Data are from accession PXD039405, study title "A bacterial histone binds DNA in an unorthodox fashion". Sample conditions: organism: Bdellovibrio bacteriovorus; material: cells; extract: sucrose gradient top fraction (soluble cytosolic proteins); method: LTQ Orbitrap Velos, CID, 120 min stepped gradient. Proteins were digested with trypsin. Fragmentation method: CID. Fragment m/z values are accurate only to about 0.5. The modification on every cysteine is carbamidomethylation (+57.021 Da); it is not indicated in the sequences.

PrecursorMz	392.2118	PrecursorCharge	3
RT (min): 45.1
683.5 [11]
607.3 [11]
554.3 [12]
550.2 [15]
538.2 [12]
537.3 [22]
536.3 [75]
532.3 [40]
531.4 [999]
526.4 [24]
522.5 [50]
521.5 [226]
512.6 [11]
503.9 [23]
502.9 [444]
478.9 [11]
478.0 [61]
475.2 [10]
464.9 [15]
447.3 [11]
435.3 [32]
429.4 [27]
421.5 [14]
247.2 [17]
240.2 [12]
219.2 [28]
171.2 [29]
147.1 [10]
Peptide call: LGFRPEEAQK (98%)
Molecular formula: C52H83N15O16 | Calculated mass: 1173.6142 Da | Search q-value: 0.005 | Source protein: Alanine racemase (B9G79_03755, A0A1Z3N5I5)
Fragment annotation:
ion	m/z
y9²⁺	531.4
y8²⁺	502.9
b2	171.2
y7²⁺	429.4